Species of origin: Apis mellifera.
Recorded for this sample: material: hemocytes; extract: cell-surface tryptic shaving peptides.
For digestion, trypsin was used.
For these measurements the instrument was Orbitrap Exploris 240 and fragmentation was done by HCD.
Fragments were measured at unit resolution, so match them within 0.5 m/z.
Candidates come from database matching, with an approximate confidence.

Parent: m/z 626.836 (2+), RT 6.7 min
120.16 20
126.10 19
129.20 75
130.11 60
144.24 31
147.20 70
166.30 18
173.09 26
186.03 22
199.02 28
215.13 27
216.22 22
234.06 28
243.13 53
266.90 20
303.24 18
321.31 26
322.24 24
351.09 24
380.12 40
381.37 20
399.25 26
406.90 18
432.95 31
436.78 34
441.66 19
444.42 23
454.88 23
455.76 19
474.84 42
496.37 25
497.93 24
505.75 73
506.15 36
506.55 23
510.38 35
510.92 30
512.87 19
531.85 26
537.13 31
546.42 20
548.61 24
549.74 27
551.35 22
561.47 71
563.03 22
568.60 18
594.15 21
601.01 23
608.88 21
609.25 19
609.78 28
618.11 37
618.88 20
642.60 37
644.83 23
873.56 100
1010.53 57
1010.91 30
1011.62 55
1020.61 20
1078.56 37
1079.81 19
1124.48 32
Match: IEHGRPIESSK 99%
Theoretical neutral mass: 1251.6571 Da
Bonds covered: 5 of 10
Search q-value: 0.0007
From protein: Ras-related protein Rab-1A (102654987, A0A7M7GSN5)
Protein positions: 192-202
Measured neutral mass: 1251.657 Da
Assigned peaks:
147.20: y1+
234.06: y2+
321.31: y3+
873.56: y8+
1010.53: y9+
505.75: y9++
243.13: b2+
380.12: b3+
510.38: b9++
129.20: y1-H2O+
303.24: y3-H2O+
215.13: a2+
618.11: parent-H2O++